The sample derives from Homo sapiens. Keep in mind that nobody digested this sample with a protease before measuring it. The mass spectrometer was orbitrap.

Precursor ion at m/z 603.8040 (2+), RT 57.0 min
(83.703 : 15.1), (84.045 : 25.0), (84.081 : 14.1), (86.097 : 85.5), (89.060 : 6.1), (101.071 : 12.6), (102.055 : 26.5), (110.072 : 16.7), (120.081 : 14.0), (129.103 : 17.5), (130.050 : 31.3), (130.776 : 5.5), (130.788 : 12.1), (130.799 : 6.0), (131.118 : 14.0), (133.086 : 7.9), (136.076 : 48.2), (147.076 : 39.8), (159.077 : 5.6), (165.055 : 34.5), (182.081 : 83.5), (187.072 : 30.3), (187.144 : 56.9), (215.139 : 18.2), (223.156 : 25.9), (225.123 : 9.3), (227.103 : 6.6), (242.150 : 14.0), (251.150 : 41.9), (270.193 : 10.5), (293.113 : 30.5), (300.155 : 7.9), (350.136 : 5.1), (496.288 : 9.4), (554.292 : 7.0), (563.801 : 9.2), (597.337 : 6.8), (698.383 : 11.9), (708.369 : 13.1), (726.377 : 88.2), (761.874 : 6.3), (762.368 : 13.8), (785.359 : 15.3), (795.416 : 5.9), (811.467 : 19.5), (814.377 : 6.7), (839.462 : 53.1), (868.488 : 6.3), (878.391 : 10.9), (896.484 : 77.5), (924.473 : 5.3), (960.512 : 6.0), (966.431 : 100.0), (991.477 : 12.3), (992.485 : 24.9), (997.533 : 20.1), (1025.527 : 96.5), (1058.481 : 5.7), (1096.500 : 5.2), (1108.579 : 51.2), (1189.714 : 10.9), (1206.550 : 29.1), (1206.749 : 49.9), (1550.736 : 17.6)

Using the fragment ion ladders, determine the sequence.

Taking the precursor at m/z 603.8040 with its charge of 2+, we get a neutral mass of 1205.593 Da.

b-ion ladder, read starting at the N-terminus, from a single proton (1.007):
b2 270.193: +269.186 = possibly L/I + R (order not shown)
b4 496.288: +226.095 = possibly E + P (order not shown)
b5 597.337: +101.049 = T
b6 726.377: +129.040 = E
b7 839.462: +113.085 = L/I
b8 896.484: +57.022 = G
b9 1025.527: +129.043 = E
The whole peptide (MH+ - H2O) lies 163.06 above the last b ion, matching Y

These singly charged ions give only part of the sequence: [gap 269.186][gap 226.095]TELGEY. Each L may be isoleucine.

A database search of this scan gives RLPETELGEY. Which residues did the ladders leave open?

Gap 269.186 -> RL (269.185)
Gap 226.095 -> PE (226.095)
Total: 1205.593 Da calculated, 1205.593 Da from the precursor.

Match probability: 99%
Annotated peaks: 1025.527 is b9; 726.377 is b6; 86.097 is immonium L/I; 182.081 is y1; 896.484 is b8; 839.462 is b7; 136.076 is immonium Y; 293.113 is y2-H2O; 102.055 is immonium E; 84.045 is immonium E-H2O; 997.533 is a9; 811.467 is a7; 708.369 is b6-H2O; 698.383 is a6; 270.193 is b2; 496.288 is b4; 300.155 is int ELG; 597.337 is b5; 868.488 is a8; 350.136 is y3-H2O